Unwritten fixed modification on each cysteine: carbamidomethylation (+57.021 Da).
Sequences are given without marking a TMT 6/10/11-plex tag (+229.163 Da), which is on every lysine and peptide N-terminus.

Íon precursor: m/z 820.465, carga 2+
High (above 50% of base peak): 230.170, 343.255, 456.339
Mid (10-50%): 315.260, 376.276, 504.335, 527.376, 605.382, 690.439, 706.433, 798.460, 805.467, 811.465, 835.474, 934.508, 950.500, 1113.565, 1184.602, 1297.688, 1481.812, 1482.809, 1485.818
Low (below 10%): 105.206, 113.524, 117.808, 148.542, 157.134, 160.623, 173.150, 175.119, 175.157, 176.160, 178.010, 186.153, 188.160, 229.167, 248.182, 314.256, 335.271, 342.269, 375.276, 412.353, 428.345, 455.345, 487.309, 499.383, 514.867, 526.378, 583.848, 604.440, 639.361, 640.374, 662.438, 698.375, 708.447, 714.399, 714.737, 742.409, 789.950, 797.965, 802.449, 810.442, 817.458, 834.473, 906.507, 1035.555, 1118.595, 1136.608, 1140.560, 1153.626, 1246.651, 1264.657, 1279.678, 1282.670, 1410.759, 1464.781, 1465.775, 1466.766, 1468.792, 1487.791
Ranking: {"ILAYDETTQK": 0.99}
Modified residues: only the fixed ones
Elemental formula: C68[13C]8H124N14[15N]2O23
Monoisotopic mass: 1638.9234 Da
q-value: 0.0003
From protein: Inactive dipeptidyl peptidase 10 (Dpp10, Q6NXK7)
Protein positions: 429-438
Measured neutral mass: 1638.915 Da
Order taken from the database: none
Fragment assignments: 230.170 whole tag; 315.260 a1; 343.255 b1; 376.276 y1; 428.345 a2; 456.339 b2; 487.309 y2-NH3; 499.383 a3; 504.335 y2; 527.376 b3; 605.382 y3; 690.439 b4; 706.433 y4; 805.467 b5; 811.465 precursor-H2O 2+; 817.458 y5-H2O; 835.474 y5; 934.508 b6; 950.500 y6; 1035.555 b7; 1113.565 y7; 1118.595 b8-H2O; 1136.608 b8; 1184.602 y8; 1246.651 b9-H2O; 1264.657 b9; 1279.678 y9-H2O; 1297.688 y9

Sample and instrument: The specimen is from Mus musculus. The study compares brain proteomes of wobbler mice, a model of amyotrophic lateral sclerosis (ALS), with wild-type littermates. Samples were TMT-labelled, pooled and fractionated at high pH; each run is one fraction of the pooled mixture. The proteins underwent trypsin digestion. MS/MS acquired on Q Exactive.